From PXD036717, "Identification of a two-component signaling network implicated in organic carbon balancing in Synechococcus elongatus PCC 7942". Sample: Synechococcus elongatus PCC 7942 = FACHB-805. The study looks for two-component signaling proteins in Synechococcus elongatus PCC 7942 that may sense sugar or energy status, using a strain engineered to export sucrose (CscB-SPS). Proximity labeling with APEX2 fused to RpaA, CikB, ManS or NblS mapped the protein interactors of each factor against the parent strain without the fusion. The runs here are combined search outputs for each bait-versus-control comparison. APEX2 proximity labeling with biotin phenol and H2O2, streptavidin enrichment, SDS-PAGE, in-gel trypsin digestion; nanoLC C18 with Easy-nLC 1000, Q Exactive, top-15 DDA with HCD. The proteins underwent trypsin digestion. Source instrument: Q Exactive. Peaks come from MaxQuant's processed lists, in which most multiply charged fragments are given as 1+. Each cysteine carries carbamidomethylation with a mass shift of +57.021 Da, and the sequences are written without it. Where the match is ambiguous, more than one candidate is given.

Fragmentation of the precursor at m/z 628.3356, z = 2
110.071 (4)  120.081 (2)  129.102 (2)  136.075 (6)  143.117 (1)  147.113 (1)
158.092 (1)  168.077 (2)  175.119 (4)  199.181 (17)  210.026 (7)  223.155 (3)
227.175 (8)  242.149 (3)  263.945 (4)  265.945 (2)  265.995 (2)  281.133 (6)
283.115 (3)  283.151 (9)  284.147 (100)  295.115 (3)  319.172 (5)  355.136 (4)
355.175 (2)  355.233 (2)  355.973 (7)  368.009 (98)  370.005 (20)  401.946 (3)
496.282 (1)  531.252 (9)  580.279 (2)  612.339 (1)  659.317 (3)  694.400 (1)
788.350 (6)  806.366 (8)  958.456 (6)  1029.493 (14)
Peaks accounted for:
y1	175.12
y3	319.17
y5	531.25
y7	788.35
y9	958.46
y10	1029.49
b2	227.18
b4	355.23
y1-NH3	158.09
a2	199.18
Call: LIAGLEQPDSGR (0.99)
PTMs: none; Precursor error: -0.1 ppm; Backbone bonds with an ion: 7 of 11; Source protein: Sulfate/thiosulfate import ATP-binding protein CysA (cysA, P14788); Protein's organism: Synechococcus elongatus; Precursor neutral mass: 1254.657 Da